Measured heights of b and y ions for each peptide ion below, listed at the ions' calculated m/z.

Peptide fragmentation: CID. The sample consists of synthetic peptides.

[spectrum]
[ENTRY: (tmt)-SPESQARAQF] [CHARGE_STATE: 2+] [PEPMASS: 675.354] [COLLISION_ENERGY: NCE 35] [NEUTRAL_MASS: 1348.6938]
Ion m/z,RA,annotation
294.145,104,y2
317.202,2917,b1
365.182,104,y3
414.255,208,b2
493.267,2500,b7 2+
517.257,417,y9 2+
521.283,417,y4
528.785,1042,b8 2+
543.298,3020,b3
592.320,1875,y5
592.815,4895,b9 2+
630.330,1146,b4
720.379,417,y6
758.388,1771,b5
807.411,3855,y7
829.425,1146,b6
936.453,312,y8
985.526,104,b7
1033.506,10000,y9
1056.564,104,b8

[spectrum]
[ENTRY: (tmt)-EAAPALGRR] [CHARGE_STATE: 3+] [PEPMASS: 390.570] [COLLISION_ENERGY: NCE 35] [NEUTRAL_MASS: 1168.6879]
Ion m/z,RA,annotation
166.114,100,y2 2+
175.119,3101,y1
194.624,200,y3 2+
286.685,100,y5 2+
331.220,400,y2
359.213,800,b1
370.730,1400,y7 2+
406.248,2200,y8 2+
430.250,2000,b2
498.295,5000,b8 2+
501.287,10000,b3
572.363,700,y5
669.377,3601,b5
782.461,300,b6
839.482,200,b7

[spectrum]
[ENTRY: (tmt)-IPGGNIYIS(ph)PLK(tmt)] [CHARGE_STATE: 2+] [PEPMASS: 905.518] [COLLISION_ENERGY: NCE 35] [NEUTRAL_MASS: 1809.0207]
Ion m/z,RA,annotation
343.254,5098,b1
376.276,2400,y1
489.360,600,y2
497.328,200,b3
554.350,200,b4
586.413,10000,y3
628.846,100,y8 2+
657.357,100,y9 2+
668.393,800,b5
685.868,9702,y10 2+
734.394,1801,y11 2+
753.411,1100,y4
781.477,1700,b6
866.495,3799,y5
944.540,1500,b7
1029.558,800,y6
1057.624,1899,b8
1142.642,200,y7
1224.623,100,b9
1313.707,200,y9
1370.728,5098,y10
1434.760,800,b11
1467.781,3501,y11

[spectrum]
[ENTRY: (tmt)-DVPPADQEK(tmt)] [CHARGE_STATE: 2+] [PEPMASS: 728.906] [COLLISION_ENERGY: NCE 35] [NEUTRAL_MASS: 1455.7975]
Ion m/z,RA,annotation
345.197,5298,b1
376.276,1000,y1
444.266,4199,b2
458.750,100,y6 2+
505.318,500,y2
507.277,2800,y7 2+
541.318,600,b3
556.811,500,y8 2+
633.377,4900,y3
638.371,300,b4
709.408,200,b5
748.404,400,y4
819.441,400,y5
824.435,4099,b6
916.494,1200,y6
952.494,100,b7
1013.547,10000,y7
1081.536,800,b8
1112.615,1400,y8

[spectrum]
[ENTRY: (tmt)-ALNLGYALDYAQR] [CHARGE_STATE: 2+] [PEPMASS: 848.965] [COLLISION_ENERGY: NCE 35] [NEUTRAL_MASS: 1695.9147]
Ion m/z,RA,annotation
301.207,1000,b1
374.215,200,y3
414.291,1100,b2
500.248,200,y8 2+
528.334,2400,b3
537.278,10000,y4
641.418,1801,b4
642.323,300,y11 2+
652.305,700,y5
698.440,1500,b5
765.389,600,y6
836.426,800,y7
861.503,1300,b6
932.540,1500,b7
999.489,700,y8
1045.624,1100,b8
1056.511,2800,y9
1160.651,8599,b9
1169.595,1100,y10
1283.638,1801,y11
1323.715,600,b10
1394.752,500,b11
1396.722,1300,y12
1522.810,800,b12

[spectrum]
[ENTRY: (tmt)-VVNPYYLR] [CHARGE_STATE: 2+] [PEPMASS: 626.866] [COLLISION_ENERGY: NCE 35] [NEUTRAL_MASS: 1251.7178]
Ion m/z,RA,annotation
175.119,200,y1
288.203,500,y2
329.239,6099,b1
428.307,4700,b2
451.266,600,y3
462.751,200,y7 2+
542.350,8599,b3
614.330,800,y4
639.403,400,b4
711.382,4600,y5
802.466,6299,b5
825.425,4399,y6
924.494,10000,y7
965.529,6401,b6
1078.613,3799,b7

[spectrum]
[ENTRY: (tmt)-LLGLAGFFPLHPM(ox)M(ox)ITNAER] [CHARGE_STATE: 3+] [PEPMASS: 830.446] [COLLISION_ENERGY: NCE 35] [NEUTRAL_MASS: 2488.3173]
Ion m/z,RA,annotation
547.752,3333,y9 2+
616.282,1666,y10 2+
626.444,1666,b4
697.481,3333,b5
698.421,8335,b11 2+
721.350,5000,y12 2+
754.502,3333,b6
896.929,1666,y15 2+
901.571,6665,b7
1017.500,3333,y18 2+
1048.639,8335,b8
1074.042,3333,y19 2+
1094.497,10000,y9
1158.110,3333,b19 2+
1258.776,6665,b10
1395.835,1666,b11

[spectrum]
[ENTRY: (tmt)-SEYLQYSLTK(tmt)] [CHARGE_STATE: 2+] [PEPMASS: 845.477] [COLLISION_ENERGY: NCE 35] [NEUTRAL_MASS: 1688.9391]
Ion m/z,RA,annotation
317.202,2800,b1
376.276,5601,y1
446.245,6499,b2
477.323,6499,y2
484.784,100,y6 2+
541.326,500,y7 2+
590.407,3401,y3
609.308,7202,b3
677.440,9302,y4
687.379,200,y9 2+
722.392,10000,b4
840.503,2800,y5
850.451,3899,b5
968.561,6099,y6
1013.514,5400,b6
1081.646,4800,y7
1100.546,3501,b7
1213.630,1899,b8
1244.709,5801,y8
1314.678,2700,b9
1373.751,1600,y9

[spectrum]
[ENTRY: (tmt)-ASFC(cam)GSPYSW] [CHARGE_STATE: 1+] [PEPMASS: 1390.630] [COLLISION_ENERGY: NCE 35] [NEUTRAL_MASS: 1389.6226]
Ion m/z,RA,annotation
388.239,100,b2
535.308,1200,b3
552.245,800,y4
639.277,100,y5
695.338,2200,b4
696.299,200,y6
752.360,2600,b5
839.392,10000,b6
856.329,400,y7
936.445,300,b7
1003.398,400,y8
1090.430,600,y9
1099.508,6499,b8
1186.540,8999,b9

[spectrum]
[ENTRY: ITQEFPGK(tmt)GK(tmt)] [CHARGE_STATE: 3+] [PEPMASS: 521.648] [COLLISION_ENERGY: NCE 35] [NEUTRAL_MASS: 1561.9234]
Ion m/z,RA,annotation
215.139,200,b2
343.198,100,b3
376.276,700,y1
395.781,200,y3 2+
424.292,700,y4 2+
433.297,1200,y2
472.240,10000,b4
546.352,1801,y6 2+
565.824,1801,b8 2+
594.335,300,b9 2+
610.874,2000,y7 2+
619.309,2200,b5
674.903,1801,y8 2+
716.361,200,b6
725.427,100,y9 2+

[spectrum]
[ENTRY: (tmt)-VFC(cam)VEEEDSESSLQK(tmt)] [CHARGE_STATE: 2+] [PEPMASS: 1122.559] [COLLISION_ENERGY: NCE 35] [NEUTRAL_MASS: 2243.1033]
Ion m/z,RA,annotation
329.239,1000,b1
376.276,2200,y1
476.307,1700,b2
504.334,1100,y2
617.418,1100,y3
636.338,2400,b3
704.450,1500,y4
735.406,2300,b4
791.482,3799,y5
864.449,3201,b5
884.909,200,y13 2+
920.525,1000,y6
958.443,400,y14 2+
993.491,3601,b6
1007.557,10000,y7
1122.534,100,b7
1237.561,9502,b8
1251.627,2100,y9
1324.593,800,b9
1380.669,2100,y10
1453.635,2200,b10
1509.712,2300,y11
1540.667,700,b11
1608.780,1000,y12
1627.699,200,b12
1740.784,400,b13
1768.811,1000,y13
1868.842,800,b14
1915.879,2300,y14

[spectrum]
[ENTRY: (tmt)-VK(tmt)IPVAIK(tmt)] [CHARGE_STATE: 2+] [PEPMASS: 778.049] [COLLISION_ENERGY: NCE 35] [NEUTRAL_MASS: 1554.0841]
Ion m/z,RA,annotation
329.239,800,b1
330.236,100,y4 2+
376.276,3401,y1
489.360,1700,y2
498.355,600,b5 2+
533.873,1500,b6 2+
560.397,2200,y3
590.415,600,b7 2+
613.934,2400,y7 2+
659.465,500,y4
686.497,6699,b2
756.518,10000,y5
799.581,5601,b3
869.602,2100,y6
896.633,200,b4
995.702,1600,b5
1066.739,2000,b6
1179.823,2500,b7
1226.860,1500,y7